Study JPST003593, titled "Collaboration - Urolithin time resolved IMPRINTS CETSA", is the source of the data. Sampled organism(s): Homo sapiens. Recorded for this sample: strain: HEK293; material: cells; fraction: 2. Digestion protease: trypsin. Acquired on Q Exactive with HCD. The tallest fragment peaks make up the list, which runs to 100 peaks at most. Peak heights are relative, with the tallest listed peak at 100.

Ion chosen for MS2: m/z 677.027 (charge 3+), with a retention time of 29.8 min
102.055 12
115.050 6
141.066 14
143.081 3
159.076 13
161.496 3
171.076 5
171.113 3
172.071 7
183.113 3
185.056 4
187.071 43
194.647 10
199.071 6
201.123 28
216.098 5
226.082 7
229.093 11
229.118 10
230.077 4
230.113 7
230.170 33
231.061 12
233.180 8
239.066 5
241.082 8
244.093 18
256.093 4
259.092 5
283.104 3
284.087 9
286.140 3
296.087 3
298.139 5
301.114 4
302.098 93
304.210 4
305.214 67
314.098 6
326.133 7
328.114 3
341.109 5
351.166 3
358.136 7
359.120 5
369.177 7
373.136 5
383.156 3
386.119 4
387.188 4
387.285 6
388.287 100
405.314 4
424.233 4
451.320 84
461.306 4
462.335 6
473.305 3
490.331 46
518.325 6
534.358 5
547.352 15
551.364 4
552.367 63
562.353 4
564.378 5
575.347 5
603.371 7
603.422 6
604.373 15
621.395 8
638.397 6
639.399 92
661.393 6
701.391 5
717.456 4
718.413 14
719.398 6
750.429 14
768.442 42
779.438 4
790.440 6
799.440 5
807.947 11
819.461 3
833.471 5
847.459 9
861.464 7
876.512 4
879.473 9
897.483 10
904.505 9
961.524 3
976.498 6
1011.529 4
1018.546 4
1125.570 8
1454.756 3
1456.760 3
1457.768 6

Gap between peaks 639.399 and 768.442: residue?
The residue matching the gap of 129.043 is glutamate (E), residue mass 129.043.

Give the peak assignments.
Imm-E 102.055
int. GG 115.050
a2 159.076
int. LG 171.113
int. GN 172.071
b2 187.071
int. DL-CO 201.123
int. NE-CO 216.098
int. NE-H2O 226.082
int. GGN 229.093
int. DL 229.118
int. DD 231.061
int. EE-H2O 241.082
int. NE 244.093
int. EE 259.092
int. GNE-H2O 283.104
b3-H2O 284.087
int. DLG 286.140
int. GNE 301.114
b3 302.098
whole tag 305.214
int. GGNE 358.136
int. NEE 373.136
y1 451.320
int. GK(+304.21)-CO 462.335
int. GK(+304.21) 490.331
y2-H2O 534.358
int. GK(+304.21)G 547.352
y2 552.367
int. GK(+304.21)GG 604.373
y3-H2O 621.395
y3 639.399
int. K(+304.21)GGN 661.393
y4-H2O 750.429
y4 768.442
y9 2+ 779.438
y10-NH3 2+ 799.440
y10 2+ 807.947
a6 876.512
y5-H2O 879.473
y5 897.483
b6 904.505
b7 961.524
y6 1011.529
b8 1018.546
y8 1125.570

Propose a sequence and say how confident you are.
{"ADDLGK(+304.21)GGNEESTK(+304.21)": 0.99}

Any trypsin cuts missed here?
After K6; 1 in total.